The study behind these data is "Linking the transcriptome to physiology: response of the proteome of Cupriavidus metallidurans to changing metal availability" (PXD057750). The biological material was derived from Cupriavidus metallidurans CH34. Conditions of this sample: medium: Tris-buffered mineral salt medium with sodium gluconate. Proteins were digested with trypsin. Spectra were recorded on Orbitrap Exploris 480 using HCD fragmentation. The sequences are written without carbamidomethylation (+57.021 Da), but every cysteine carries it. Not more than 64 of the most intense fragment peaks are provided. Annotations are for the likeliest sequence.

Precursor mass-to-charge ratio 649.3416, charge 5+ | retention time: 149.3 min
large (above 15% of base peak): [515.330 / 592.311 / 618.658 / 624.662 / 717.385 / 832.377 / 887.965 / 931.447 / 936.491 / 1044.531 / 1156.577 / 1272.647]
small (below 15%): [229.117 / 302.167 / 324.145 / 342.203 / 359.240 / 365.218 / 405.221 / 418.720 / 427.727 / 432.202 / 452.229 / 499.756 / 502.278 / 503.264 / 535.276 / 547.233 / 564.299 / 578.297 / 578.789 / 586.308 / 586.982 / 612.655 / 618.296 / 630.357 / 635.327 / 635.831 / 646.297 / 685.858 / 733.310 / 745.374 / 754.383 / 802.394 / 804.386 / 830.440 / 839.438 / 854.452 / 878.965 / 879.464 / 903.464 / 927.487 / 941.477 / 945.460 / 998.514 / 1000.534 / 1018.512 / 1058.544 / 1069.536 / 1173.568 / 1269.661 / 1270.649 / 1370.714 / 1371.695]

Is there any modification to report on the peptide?
The answer is no.

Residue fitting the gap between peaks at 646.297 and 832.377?
Gap 186.080: tryptophan (W), residue mass 186.079.

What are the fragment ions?
internal-ID (229.117) | internal-HW (324.145) | internal-LID (342.203) | y3 (359.240) | internal-PPGL (365.218) | y8-18^2 (418.720) | y8^2 (427.727) | internal-FFH (432.202) | y10^2 (499.756) | internal-PPGLH (502.278) | y15^3 (503.264) | y5 (515.330) | y11^2 (535.276) | internal-DFFH (547.233) | y12^2 (578.789) | y18^3 (592.311) | y19^3 (624.662) | y6 (630.357) | y13^2 (635.327) | y13^2 isotope (635.831) | b5 (646.297) | y14^2 (685.858) | y7 (717.385) | y15-18^2 (745.374) | y15^2 (754.383) | a6 (804.386) | y17-18^2 (830.440) | b6 (832.377) | y17^2 (839.438) | y8 (854.452) | y18-18^2 (878.965) | y18-17^2 (879.464) | y18^2 (887.965) | y19-18^2 (927.487) | b7 (931.447) | y19^2 (936.491) | y9 (941.477) | y10 (998.514) | b8 (1044.531) | y11 (1069.536) | y12 (1156.577) | y13 (1269.661) | b10 (1272.647) | y14 (1370.714) | b11 (1371.695)

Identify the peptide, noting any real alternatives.
  VDFFHWVLIDVPPGLHTISAGSHSDGVIAR | almost certain

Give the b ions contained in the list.
b5, b6, b7, b8, b10 and b11.

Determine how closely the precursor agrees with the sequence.
A theoretical m/z of 649.3407 puts the error at +1.3 ppm.

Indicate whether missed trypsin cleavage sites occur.
It has none.